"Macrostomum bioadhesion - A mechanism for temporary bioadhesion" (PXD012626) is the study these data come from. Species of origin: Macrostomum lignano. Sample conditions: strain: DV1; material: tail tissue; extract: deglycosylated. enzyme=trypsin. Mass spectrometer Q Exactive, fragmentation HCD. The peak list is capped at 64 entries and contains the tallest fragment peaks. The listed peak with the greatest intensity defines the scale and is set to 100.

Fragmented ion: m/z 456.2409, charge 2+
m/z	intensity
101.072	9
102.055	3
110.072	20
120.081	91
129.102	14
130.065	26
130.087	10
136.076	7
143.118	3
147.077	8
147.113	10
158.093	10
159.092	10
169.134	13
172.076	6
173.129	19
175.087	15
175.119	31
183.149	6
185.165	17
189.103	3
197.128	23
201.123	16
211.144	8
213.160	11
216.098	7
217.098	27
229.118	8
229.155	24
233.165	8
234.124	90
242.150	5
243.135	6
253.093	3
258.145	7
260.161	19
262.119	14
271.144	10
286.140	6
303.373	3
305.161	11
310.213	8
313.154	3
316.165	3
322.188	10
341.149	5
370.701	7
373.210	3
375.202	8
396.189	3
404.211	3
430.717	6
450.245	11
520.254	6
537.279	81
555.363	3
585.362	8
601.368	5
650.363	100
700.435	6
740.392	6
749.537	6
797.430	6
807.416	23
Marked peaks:
- 101.07: immonium Q
- 120.08: immonium F
- 158.09: y1-NH3
- 173.13: internal-LS-CO
- 175.12: y1
- 201.12: internal-LS
- 216.10: internal-SQ
- 234.12: a2
- 262.12: b2
- 305.16: y2-NH3
- 322.19: y2
- 375.20: b3
- 450.25: y3
- 520.25: y4-NH3
- 537.28: y4
- 650.36: y5
- 797.43: y6
Match: NFLSQFR
Posterior probability: 99%
Alternatives: nothing close
Mods: none
Theoretical neutral mass: 910.4661 Da
Error: +1.3 ppm
Matched intensity: 54%
Bond coverage: 6 of 6
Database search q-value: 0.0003
Neutral mass: 910.467 Da